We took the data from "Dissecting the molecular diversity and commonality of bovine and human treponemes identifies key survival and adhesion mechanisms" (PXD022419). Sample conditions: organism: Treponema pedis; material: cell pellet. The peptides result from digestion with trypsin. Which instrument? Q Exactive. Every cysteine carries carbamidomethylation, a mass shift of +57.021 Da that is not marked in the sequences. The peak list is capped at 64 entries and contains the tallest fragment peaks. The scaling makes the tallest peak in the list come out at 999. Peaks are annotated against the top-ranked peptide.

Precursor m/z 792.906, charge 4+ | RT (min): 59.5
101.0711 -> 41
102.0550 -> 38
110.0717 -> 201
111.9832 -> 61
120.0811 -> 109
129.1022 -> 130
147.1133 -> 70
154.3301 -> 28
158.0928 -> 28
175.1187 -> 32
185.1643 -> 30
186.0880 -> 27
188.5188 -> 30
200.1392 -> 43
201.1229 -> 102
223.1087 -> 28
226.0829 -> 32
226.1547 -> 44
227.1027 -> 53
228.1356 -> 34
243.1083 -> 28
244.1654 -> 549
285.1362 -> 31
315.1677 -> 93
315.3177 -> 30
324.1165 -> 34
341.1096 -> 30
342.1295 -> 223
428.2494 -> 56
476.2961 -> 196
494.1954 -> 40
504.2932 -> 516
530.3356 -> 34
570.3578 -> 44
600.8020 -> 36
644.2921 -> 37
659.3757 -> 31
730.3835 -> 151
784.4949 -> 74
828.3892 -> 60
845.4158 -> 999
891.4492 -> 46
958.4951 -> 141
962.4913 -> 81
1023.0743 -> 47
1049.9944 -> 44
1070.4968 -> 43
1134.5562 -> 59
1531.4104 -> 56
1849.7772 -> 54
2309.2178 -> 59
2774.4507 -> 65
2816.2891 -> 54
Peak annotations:
147.1133	y1
244.1654	y2
570.3578	y5
784.4949	y7
504.2932	b4
730.3835	b6
845.4158	b7
958.4951	b8
600.8020	b10^2
129.1022	y1-H2O
226.1547	y2-H2O
828.3892	b7-NH3
476.2961	a4
200.1392	int IN-CO
201.1229	int SL
227.1027	int PE
228.1356	int IN
243.1083	int NQ
285.1362	int HF
315.1677	int TVN
324.1165	int PED-H2O
342.1295	int PED
428.2494	int LTVN
101.0711	immonium Q
102.0550	immonium E
110.0717	immonium H
120.0811	immonium F
Assignment: RFSLPEDINQDEVSAHFENGVLTVNIPK
ID confidence: strong, 90%
Not ruled out: none
Formula: C140H218N38O46 | Calculated monoisotopic mass: 3167.5887 Da | Matched intensity: 79% | Bond coverage: 9 of 27 | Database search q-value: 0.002 | Protein: Hsp20/alpha crystallin (TPE_1460, S5ZUS9) | Residues: 109-136 | Stretches of unproven order: R1-L4, P5-E6, N9-Q10, D11-V21, L22-T23, V24-I26